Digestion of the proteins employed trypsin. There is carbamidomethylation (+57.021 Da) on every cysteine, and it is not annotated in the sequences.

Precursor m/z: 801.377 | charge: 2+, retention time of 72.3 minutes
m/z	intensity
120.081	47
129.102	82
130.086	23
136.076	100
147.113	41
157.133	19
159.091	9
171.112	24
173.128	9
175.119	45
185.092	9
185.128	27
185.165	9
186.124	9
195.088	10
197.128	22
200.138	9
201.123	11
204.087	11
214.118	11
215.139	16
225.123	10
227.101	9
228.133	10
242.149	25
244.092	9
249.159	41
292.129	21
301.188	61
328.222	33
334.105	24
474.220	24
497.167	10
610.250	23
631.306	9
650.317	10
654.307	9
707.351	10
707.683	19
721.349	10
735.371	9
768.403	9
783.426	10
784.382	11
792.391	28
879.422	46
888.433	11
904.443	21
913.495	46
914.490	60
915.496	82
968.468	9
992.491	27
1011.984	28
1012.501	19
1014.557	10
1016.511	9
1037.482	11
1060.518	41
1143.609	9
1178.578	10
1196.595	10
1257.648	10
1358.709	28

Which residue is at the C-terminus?
Lysine, K.

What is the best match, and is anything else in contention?
YIM[Oxidation]DAISAAGYEPGK
Confidence: confident

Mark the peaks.
y1	147.11
y3	301.19
y6	650.32
y7	721.35
y8	792.39
y9	879.42
y10	992.49
y12	1178.58
b5	610.25
y1-H2O	129.10
y1-NH3	130.09
y2-H2O	186.12
y13-H2O^2+	654.31
a2	249.16
internal AGY	292.13
internal M[Oxidation]DA	334.11
Y immonium	136.08

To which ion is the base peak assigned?
The signal at m/z 136.076 is annotated Y immonium: the immonium ion of tyrosine.

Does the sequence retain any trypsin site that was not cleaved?
Missed cleavages: none.